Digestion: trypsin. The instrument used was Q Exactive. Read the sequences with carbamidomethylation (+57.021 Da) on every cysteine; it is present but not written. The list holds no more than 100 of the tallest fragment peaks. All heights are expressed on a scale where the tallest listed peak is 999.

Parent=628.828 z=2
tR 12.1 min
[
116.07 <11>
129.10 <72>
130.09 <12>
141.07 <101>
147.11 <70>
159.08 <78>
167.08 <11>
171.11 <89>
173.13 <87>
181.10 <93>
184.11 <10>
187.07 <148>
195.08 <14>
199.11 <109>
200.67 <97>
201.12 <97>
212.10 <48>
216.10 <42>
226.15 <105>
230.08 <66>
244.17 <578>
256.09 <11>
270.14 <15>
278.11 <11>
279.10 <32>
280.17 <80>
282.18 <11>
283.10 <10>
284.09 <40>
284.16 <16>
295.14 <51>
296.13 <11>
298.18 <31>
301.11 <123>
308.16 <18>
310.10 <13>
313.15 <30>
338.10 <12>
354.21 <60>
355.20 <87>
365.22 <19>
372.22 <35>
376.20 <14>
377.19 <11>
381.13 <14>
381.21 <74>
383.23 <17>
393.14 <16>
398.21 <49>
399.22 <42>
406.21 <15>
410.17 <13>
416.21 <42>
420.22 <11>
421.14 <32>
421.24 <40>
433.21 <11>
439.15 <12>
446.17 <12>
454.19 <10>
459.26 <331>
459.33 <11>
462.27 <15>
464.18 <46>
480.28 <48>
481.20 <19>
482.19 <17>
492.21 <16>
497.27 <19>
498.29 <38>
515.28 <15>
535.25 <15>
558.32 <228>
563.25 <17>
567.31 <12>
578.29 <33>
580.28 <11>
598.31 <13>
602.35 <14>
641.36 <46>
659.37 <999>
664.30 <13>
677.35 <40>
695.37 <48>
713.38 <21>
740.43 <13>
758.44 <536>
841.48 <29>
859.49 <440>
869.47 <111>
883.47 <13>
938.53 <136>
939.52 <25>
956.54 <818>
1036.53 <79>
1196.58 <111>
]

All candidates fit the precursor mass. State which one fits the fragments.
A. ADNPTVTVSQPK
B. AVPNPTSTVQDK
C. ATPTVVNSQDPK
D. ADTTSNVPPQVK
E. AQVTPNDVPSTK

Answer: A

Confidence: high, 99%
Interpreted peaks: 659.37 [y6] | 956.54 [y9] | 244.17 [y2] | 758.44 [y7] | 859.49 [y8] | 459.26 [y4] | 558.32 [y5] | 187.07 [b2] | 938.53 [y9-H2O] | 301.11 [b3] | 199.11 [internal PT] | 226.15 [y2-H2O] | 201.12 [internal TV] | 181.10 [internal PT-H2O] | 171.11 [internal PT-CO] | 173.13 [internal TV-CO] | 355.20 [y3-NH3] | 280.17 [internal PTV-H2O] | 159.08 [a2] | 129.10 [y1-H2O] | 147.11 [y1] | 230.08 [internal DN] | 354.21 [y3-H2O] | 295.14 [internal NPT-H2O] | 212.10 [internal NP] | 641.36 [y6-H2O] | 399.22 [internal PTVT] | 416.21 [internal TVSQ] | 216.10 [internal SQ] | 284.09 [b3-NH3] | 421.24 [y8-H2O(2+)] | 498.29 [internal PTVTV] | 372.22 [y3] | 298.18 [internal PTV] | 313.15 [internal NPT] | 841.48 [y8-H2O] | 939.52 [y9-NH3] | 481.20 [b5-H2O] | 482.19 [b5-NH3] | 740.43 [y7-H2O] | 130.09 [y1-NH3] | 184.11 [internal NP-CO] | 283.10 [b3-H2O]